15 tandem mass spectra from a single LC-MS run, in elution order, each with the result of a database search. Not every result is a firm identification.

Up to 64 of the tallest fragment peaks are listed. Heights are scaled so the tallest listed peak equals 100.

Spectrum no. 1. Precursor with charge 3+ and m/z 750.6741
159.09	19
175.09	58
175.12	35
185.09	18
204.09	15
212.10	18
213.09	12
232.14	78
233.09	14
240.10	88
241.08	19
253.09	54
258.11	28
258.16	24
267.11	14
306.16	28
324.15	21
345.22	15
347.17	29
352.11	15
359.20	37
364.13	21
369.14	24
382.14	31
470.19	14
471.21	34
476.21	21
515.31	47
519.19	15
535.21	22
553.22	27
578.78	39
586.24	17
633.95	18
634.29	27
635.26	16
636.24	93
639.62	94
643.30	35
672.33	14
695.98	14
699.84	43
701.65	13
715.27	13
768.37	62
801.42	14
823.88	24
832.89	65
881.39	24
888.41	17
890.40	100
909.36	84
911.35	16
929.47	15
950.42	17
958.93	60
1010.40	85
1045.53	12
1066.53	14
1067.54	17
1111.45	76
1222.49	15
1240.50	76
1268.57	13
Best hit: no reliable match
Measured neutral mass: 2249.000 Da

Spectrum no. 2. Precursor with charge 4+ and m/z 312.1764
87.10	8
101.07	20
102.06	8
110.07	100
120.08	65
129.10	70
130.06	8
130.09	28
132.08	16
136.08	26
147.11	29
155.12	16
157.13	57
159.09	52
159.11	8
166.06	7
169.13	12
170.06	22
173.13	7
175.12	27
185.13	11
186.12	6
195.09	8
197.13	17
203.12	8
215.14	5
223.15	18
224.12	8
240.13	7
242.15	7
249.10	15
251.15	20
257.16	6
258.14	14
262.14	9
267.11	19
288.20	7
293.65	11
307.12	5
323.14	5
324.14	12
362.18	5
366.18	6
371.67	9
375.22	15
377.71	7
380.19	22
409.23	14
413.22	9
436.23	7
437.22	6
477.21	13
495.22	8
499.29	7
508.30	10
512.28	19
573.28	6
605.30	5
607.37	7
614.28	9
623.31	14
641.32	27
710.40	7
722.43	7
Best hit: VWHIGHQIQK, probability 0.60
Measured neutral mass: 1244.676 Da
Fragment annotation: 101.07 is imm. Q | 110.07 is imm. H | 129.10 is y1-H2O | 130.09 is y1-NH3 | 147.11 is y1 | 159.09 is imm. W | 257.16 is y2-H2O | 258.14 is y2-NH3 | 323.14 is internal GHQ | 436.23 is internal IGHQ | 499.29 is y4-NH3 | 710.40 is y6

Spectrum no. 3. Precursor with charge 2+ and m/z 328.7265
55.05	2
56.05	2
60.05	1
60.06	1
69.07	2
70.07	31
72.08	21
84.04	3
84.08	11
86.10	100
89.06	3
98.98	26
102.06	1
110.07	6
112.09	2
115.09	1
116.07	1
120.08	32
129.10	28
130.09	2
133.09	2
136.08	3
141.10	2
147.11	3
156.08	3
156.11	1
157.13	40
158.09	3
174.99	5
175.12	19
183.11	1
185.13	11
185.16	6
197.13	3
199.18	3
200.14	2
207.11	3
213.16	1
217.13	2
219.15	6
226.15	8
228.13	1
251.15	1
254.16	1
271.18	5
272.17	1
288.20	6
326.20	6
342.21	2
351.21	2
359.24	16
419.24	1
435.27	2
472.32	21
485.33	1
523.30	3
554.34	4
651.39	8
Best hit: unknown
Measured neutral mass: 655.438 Da

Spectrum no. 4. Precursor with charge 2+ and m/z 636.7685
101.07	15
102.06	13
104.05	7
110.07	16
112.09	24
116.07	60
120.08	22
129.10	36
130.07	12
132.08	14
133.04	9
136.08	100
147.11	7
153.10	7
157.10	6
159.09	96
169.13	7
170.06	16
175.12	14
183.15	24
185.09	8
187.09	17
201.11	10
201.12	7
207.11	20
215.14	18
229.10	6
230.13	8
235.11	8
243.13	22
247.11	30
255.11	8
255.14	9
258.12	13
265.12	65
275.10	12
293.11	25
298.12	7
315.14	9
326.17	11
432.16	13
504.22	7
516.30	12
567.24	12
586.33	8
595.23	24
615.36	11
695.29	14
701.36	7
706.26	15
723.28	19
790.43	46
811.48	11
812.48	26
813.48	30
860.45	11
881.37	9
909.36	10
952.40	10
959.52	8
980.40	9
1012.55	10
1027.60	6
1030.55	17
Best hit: no confident match
Measured neutral mass: 1271.522 Da

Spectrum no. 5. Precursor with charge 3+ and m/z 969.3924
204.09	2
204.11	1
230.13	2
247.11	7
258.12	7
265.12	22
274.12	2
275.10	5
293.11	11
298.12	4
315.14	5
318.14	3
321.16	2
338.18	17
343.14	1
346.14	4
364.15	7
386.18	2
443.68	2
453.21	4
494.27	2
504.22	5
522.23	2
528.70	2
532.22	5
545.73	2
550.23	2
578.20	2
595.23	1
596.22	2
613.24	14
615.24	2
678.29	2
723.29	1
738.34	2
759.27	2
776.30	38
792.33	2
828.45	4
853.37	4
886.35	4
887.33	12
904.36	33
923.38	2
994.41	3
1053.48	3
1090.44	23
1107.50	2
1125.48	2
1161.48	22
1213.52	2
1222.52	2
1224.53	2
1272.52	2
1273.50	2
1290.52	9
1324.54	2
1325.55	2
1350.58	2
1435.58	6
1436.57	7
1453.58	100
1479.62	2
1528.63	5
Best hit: no confident match
Measured neutral mass: 2905.155 Da

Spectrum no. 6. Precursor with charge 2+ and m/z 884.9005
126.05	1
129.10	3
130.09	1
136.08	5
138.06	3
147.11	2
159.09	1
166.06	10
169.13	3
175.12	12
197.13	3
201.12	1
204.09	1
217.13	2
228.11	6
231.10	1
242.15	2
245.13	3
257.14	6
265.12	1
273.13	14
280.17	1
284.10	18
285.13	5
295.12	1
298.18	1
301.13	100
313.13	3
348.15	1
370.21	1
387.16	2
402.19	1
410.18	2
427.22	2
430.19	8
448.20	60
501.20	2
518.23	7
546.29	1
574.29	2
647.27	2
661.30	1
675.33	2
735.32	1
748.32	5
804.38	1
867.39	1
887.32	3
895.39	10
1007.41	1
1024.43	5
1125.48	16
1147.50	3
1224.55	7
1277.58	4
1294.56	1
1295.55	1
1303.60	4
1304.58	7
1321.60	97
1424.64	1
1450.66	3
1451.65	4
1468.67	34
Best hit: no reliable match
Measured neutral mass: 1767.786 Da

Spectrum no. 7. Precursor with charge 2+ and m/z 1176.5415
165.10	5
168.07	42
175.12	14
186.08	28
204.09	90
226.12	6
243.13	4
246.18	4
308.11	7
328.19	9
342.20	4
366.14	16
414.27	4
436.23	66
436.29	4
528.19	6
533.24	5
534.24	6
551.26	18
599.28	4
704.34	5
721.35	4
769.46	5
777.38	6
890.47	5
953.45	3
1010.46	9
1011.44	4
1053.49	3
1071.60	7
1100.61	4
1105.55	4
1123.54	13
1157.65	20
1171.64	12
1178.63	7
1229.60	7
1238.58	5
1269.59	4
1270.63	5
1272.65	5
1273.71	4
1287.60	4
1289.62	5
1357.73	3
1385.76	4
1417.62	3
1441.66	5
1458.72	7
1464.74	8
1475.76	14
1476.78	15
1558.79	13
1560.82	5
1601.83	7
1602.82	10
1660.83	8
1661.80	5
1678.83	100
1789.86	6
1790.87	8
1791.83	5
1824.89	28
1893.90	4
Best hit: no reliable match
Measured neutral mass: 2351.068 Da

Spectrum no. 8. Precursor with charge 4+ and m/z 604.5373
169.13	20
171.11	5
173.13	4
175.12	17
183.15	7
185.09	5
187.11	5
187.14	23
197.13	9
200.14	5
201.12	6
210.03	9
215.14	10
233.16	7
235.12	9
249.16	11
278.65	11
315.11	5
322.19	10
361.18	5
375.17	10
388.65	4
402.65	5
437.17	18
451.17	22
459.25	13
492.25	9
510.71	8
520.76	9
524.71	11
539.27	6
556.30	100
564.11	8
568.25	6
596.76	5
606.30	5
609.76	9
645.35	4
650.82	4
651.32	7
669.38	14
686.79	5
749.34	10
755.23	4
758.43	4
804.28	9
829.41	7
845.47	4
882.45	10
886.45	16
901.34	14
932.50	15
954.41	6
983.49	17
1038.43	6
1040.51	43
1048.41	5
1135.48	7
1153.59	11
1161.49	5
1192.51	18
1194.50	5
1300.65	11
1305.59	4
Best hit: unidentified
Measured neutral mass: 2414.120 Da

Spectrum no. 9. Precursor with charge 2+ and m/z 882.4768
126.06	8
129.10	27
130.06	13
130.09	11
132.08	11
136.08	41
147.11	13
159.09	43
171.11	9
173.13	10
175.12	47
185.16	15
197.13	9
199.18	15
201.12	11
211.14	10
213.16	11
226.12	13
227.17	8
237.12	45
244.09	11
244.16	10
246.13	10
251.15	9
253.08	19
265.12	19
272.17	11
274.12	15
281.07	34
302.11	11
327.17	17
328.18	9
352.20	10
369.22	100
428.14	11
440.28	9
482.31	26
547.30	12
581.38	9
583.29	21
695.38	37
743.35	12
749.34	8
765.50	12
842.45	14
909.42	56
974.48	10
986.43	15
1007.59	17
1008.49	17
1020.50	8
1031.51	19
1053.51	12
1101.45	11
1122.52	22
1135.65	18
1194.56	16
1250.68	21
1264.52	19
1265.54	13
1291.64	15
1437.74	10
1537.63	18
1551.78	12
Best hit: KDSWTKVEIPNPPPR, probability 0.25
Measured neutral mass: 1762.939 Da
Fragment annotation: 159.09 is imm. W | 175.12 is y1 | 226.12 is b2-H2O | 272.17 is y2 | 352.20 is y3-NH3 | 369.22 is y3 | 974.48 is b8
Likely co-fragmented peptide: LISWYDNEFGYSNR (2+), giving 227.17 is b2 | 743.35 is y6 | 986.43 is y8 | 1101.45 is y9 | 1264.52 is y10 | 1537.63 is y12

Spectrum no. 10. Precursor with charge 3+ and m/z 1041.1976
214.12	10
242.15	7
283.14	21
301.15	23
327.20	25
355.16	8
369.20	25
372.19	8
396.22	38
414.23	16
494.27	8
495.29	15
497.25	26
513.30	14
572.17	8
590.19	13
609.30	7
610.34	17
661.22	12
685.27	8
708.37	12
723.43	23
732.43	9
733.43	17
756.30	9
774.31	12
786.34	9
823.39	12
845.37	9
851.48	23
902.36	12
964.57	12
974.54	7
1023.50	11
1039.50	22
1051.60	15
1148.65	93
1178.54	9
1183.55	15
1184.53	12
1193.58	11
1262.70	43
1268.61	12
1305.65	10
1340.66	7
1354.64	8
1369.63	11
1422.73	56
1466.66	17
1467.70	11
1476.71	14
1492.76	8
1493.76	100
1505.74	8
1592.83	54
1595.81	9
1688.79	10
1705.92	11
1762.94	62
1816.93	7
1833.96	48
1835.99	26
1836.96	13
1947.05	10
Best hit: not identified
Measured neutral mass: 3120.571 Da
A peptide near this m/z would explain some peaks: LVNSVAGC(+57.02)ADDALAGLVAC(+57.02)NPSLQLLQGHR (3+), giving 327.20 is b3 | 369.20 is y3 | 414.23 is b4 | 513.30 is b5 | 610.34 is y5 | 723.43 is y6 | 851.48 is y7 | 964.57 is y8 | 1051.60 is y9 | 1148.65 is y10 | 1262.70 is y11 | 1422.73 is y12 | 1493.76 is y13 | 1592.83 is y14 | 1705.92 is y15 | 1762.94 is y16 | 1947.05 is y18

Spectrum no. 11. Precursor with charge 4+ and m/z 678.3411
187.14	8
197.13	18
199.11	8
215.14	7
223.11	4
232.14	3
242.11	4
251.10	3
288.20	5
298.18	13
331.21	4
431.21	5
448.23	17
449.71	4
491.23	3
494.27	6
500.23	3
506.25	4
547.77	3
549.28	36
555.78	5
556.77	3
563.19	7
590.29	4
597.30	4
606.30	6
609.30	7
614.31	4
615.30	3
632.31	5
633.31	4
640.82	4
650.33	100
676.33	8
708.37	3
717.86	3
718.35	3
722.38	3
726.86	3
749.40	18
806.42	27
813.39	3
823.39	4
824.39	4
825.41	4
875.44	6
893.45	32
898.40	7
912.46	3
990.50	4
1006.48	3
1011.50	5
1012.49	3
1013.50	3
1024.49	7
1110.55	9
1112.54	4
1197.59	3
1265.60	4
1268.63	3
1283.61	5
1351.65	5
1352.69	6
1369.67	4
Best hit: unidentified
Measured neutral mass: 2709.335 Da
A peptide near this m/z would explain some peaks: LTTPTYGDLNHLVSATMSGVTTC(+57.02)LR (4+), giving 215.14 is b2 | 288.20 is y2 | 448.23 is y3 | 549.28 is y4 | 650.33 is y5 | 749.40 is y6 | 806.42 is y7 | 893.45 is y8 | 1024.49 is y9 | 1283.61 is y12

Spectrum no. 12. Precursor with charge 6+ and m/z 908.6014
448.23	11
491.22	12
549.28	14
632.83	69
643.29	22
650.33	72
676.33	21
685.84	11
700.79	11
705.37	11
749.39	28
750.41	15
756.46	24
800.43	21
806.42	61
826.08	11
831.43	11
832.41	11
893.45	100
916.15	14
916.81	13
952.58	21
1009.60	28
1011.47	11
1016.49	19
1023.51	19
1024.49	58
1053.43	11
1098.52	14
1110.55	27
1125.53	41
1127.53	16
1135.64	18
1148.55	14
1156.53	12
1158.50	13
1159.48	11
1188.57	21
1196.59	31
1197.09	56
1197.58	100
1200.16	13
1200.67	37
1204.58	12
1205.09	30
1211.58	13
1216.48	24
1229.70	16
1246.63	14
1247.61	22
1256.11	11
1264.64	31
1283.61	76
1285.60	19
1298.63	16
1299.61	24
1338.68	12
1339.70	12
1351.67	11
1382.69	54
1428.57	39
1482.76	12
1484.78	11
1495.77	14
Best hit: no reliable match
Measured neutral mass: 5445.565 Da
A peptide near this m/z would explain some peaks: LTTPTYGDLNHLVSATM(+15.99)SGVTTC(+57.02)LR (3+), giving 448.23 is y3 | 549.28 is y4 | 650.33 is y5 | 749.39 is y6 | 806.42 is y7 | 893.45 is y8 | 1299.61 is y12

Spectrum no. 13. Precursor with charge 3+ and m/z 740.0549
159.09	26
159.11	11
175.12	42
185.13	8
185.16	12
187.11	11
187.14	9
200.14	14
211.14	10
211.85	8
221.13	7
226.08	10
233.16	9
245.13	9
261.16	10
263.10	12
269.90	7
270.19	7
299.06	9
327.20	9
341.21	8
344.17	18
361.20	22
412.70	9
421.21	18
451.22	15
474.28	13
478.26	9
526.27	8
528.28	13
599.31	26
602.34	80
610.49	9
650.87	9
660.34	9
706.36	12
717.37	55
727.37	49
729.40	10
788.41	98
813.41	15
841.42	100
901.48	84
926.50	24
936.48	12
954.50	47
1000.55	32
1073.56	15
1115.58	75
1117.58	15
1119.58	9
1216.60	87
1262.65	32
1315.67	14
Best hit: no peptide assigned
Measured neutral mass: 2217.143 Da
A peptide near this m/z would explain some peaks: LREEAQNLFDVLADQLWR (3+), giving 175.12 is y1 | 361.20 is y2 | 474.28 is y3 | 528.28 is b4 | 602.34 is y4 | 717.37 is y5 | 727.37 is b6 | 788.41 is y6 | 841.42 is b7 | 901.48 is y7 | 954.50 is b8 | 1000.55 is y8 | 1115.58 is y9 | 1216.60 is b10 | 1262.65 is y10 | 1315.67 is b11

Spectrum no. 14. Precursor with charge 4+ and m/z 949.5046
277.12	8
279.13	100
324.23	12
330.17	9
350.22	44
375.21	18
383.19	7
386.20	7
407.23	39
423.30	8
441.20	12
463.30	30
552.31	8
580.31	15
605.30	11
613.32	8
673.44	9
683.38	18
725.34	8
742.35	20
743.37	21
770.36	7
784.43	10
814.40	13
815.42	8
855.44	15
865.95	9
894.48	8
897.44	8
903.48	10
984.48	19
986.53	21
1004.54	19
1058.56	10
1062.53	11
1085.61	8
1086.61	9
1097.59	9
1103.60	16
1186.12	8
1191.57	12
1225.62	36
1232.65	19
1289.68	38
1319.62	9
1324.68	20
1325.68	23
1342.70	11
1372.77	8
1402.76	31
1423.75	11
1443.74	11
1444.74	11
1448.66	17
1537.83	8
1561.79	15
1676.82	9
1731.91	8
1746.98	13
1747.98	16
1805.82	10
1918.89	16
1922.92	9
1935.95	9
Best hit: no reliable match
Measured neutral mass: 3793.989 Da

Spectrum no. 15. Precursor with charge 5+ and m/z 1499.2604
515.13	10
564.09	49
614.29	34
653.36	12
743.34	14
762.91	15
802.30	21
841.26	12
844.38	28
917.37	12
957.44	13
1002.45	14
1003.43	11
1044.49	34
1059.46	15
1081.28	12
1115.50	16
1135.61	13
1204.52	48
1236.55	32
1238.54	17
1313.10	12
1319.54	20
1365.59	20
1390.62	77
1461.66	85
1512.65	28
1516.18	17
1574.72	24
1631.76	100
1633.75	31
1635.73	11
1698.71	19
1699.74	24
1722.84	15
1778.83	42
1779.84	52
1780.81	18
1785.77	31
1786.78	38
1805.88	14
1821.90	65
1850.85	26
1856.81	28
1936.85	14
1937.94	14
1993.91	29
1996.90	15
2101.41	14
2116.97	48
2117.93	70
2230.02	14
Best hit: no peptide assigned
Measured neutral mass: 7491.266 Da

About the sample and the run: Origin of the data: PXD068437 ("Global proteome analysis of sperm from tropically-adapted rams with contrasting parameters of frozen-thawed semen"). Species of origin: Ovis aries. Protease for the digest: trypsin. Spectra were acquired on Q Exactive Plus.